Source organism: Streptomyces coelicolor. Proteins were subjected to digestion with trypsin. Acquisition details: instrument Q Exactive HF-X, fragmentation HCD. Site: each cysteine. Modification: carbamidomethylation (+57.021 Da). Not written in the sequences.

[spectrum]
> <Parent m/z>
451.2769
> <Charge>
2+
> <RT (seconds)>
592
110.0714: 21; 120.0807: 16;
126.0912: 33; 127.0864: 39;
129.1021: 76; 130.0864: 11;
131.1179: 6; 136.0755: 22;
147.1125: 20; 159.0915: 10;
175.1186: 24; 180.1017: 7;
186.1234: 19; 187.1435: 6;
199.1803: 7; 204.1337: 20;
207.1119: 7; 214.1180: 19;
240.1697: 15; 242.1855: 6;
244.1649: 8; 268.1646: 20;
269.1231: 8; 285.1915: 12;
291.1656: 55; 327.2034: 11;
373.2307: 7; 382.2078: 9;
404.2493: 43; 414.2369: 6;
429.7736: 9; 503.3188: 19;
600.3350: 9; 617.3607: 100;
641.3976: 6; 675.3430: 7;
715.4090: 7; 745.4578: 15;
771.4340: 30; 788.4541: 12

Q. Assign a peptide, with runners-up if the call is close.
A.
1) LK(carb)NVLSGK, probability 0.85
2) (carb)-LKNVLSGK, probability 0.05

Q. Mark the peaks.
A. 147.1125: y1 | 204.1337: y2 | 291.1656: y3 | 404.2493: y4 | 503.3188: y5 | 617.3607: y6 | 788.4541: y7 | 285.1915: b2 | 129.1021: y1-H2O | 130.0864: y1-NH3 | 186.1234: y2-H2O | 600.3350: y6-NH3 | 771.4340: y7-NH3 | 268.1646: b2-NH3 | 382.2078: b3-NH3 | 214.1180: internal NV | 327.2034: internal NVL | 414.2369: internal NVLS

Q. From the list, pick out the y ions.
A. y1, y2, y3, y4, y5, y6 and y7.

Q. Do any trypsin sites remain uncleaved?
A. There are none.

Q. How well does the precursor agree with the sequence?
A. m/z calculated: 451.2769. Resulting error: 0.0 ppm.